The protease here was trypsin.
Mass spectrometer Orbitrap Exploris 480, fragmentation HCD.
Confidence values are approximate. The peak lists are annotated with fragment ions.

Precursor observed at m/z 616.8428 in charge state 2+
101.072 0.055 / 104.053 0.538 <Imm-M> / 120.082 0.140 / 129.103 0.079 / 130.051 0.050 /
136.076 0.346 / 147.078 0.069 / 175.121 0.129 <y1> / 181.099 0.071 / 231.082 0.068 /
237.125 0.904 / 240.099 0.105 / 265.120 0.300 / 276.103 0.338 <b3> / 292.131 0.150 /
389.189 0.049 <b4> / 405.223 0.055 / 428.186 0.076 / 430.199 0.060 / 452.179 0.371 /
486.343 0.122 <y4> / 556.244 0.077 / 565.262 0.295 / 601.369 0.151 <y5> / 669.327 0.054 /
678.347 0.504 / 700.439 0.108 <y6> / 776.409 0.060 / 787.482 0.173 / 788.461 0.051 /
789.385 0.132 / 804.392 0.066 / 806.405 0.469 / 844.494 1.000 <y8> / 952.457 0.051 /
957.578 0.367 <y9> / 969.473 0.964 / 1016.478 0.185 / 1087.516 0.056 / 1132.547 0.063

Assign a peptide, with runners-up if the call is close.
SGMLGSVDVLVR - 99%

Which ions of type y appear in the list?
y1, y4, y5, y6, y8 and y9.

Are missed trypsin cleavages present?
No missed cleavages.

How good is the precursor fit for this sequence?
m/z calculated: 616.8370. Resulting error: +9.4 ppm.